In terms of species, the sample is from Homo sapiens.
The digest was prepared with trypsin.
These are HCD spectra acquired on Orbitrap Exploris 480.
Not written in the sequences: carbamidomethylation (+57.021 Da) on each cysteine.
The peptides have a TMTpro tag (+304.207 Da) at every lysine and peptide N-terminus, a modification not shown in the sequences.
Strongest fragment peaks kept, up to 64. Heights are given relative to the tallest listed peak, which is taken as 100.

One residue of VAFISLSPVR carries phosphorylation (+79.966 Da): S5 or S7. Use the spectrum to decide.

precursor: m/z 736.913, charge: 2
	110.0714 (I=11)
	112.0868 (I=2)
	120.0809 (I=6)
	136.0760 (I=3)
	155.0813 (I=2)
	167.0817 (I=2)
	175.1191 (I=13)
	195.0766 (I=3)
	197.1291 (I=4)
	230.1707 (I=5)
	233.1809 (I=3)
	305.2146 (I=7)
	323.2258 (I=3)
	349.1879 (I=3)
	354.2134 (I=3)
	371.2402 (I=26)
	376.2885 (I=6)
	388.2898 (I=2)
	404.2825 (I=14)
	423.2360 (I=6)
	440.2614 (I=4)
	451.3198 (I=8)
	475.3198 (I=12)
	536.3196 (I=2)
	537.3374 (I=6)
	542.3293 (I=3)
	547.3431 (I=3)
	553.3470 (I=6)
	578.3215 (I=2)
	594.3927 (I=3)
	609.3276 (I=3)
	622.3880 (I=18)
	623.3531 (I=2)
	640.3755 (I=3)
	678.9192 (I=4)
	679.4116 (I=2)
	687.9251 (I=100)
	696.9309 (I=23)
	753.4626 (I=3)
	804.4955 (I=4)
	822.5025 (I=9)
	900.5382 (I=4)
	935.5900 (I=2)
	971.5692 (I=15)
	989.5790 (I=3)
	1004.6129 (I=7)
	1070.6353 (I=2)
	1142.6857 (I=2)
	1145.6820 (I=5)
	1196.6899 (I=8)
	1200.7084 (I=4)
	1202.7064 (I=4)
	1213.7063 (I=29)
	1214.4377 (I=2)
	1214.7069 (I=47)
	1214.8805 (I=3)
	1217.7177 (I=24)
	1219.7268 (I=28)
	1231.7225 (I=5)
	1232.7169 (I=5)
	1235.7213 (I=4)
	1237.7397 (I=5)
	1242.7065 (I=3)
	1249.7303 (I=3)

S7 fits b5 at 822.5025 and b6 at 935.5900; the alternative, S5, fails to. Site: S7. Peptide: VAFISLS[Phospho]PVR.

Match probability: 0.99
Fragment ions: 112.0868: immonium R-NH3, 120.0809: immonium F, 175.1191: y1, 197.1291: int. PV, 305.2146: whole tag, 354.2134: y3-NH3, 371.2402: y3, 376.2885: a1, 404.2825: b1, 440.2614: y4-H3PO4, 475.3198: b2, 553.3470: y5-H3PO4, 594.3927: a3, 622.3880: b3, 640.3755: y6-H3PO4, 687.9251: precursor-H3PO4^2, 753.4626: y7-H3PO4, 804.4955: b5-H2O, 822.5025: b5, 900.5382: y8-H3PO4, 935.5900: b6, 971.5692: y9-H3PO4, 1004.6129: b7-H3PO4